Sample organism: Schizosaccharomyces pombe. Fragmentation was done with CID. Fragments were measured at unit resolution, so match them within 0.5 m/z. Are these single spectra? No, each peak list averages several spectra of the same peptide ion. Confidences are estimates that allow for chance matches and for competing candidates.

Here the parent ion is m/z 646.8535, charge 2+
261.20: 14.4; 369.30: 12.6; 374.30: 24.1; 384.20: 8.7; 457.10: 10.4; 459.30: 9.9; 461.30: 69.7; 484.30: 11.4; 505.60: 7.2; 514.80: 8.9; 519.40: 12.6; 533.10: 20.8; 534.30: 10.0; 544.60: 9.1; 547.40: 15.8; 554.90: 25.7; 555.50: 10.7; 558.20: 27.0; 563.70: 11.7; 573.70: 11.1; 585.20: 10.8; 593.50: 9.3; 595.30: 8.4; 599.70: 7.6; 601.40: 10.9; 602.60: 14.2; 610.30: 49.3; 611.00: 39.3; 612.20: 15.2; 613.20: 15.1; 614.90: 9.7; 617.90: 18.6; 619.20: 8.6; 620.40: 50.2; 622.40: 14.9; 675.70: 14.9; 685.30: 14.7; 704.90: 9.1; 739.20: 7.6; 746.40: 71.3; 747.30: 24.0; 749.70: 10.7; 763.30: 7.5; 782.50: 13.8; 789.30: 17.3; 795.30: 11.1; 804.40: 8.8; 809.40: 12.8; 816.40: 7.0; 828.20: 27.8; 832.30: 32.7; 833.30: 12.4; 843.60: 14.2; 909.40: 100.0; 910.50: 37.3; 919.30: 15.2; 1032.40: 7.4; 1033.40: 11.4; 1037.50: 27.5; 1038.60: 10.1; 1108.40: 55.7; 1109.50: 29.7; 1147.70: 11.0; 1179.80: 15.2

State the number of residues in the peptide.
Its length is 11 residues.

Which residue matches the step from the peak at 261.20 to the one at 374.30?
Difference 113.10, in line with leucine or isoleucine (L/I) (residue mass 113.08).

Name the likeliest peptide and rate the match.
IAAQYVWSLNK (0.99)

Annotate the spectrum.
261.20 → y2
374.30 → y3
384.20 → b4
461.30 → y4
547.40 → b5
554.90 → y9^2+
746.40 → y6
747.30 → y6 isotope
832.30 → b7
833.30 → b7 isotope
909.40 → y7
910.50 → y7 isotope
919.30 → b8
1032.40 → b9
1037.50 → y8
1038.60 → y8 isotope
1108.40 → y9
1109.50 → y9 isotope

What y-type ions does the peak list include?
y2, y3, y4, y6, y7, y8 and y9.

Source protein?
Probable very-long-chain (3R)-3-hydroxyacyl-CoA dehydratase (SPBC19C2.15c, O14346), residues 161 to 171.

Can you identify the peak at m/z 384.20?
m/z 384.20 is labelled b4, which refers to the first 4 residues (IAAQ), charge 1+.